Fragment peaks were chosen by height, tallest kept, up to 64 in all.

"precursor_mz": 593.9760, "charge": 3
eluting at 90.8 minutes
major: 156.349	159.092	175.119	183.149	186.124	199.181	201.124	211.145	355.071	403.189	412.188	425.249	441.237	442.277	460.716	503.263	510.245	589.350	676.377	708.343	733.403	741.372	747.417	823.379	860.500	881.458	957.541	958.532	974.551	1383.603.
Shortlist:
1) DTRHPTDPLASFPGLR (prob. 99%)
Mods: none
Chemical formula: C78H122N24O24
Theoretical neutral mass: 1778.9064 Da
Intensity explained: 72%
Bond coverage: 9 of 15
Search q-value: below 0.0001
From protein: Protein THEMIS2 (Themis2, Q91YX0)
Location: 462-477
Organism: Mus musculus
Stretches of unproven order: D1-H4, P5-T6, P13-L15
Peak annotations: 175.119 (y1), 183.149 (internal-PL-28), 211.145 (internal-PL), 403.189 (b7-18^2), 412.188 (b7^2), 425.249 (y4-17), 442.277 (y4), 460.716 (b8^2), 510.245 (b4), 589.350 (y5), 676.377 (y6), 708.343 (b6), 747.417 (y7), 823.379 (b7), 860.500 (y8), 957.541 (y9)

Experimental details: Organism of origin: Mus musculus. Enzymatic digestion was performed using trypsin. Spectra were acquired by HCD fragmentation; the instrument was Orbitrap Exploris 480.